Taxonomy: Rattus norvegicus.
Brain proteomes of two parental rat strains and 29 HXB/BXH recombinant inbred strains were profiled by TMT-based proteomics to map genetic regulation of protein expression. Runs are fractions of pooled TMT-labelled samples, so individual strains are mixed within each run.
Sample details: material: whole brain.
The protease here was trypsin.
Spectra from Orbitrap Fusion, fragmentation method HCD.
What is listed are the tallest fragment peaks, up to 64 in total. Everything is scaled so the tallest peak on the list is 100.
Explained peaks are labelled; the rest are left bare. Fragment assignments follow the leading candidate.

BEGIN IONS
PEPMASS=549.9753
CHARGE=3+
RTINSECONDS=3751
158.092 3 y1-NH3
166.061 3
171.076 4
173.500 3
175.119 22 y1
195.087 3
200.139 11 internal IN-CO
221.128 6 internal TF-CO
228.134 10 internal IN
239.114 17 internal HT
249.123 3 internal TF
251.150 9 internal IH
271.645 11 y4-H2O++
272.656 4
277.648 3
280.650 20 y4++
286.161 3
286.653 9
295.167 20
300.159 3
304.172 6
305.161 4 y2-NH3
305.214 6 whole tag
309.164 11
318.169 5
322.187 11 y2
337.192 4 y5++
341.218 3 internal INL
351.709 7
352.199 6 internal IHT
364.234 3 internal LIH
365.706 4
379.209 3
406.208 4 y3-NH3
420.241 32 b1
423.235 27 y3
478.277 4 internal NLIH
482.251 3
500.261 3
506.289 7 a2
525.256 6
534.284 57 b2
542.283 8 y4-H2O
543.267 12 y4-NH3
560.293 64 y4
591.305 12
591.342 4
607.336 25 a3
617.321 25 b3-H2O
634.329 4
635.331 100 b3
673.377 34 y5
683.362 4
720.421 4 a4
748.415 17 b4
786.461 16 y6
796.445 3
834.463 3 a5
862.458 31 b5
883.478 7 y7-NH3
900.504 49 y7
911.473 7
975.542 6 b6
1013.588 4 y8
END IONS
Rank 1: (+304.21)-DNTINLIHTFR
Confidence: 99%
Modified residues: a TMTpro tag on the N-terminus
Molecular formula: C67[13C]7H119N19[15N]2O21
Calculated monoisotopic mass: 1646.9065 Da
Intensity explained: 83%
Backbone bonds with an ion: 10 of 10
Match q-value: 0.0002
From protein: Actin-related protein 2/3 complex subunit 2 (Arpc2, P85970)
Protein's organism: Rattus norvegicus
Residues whose order the peaks leave open: none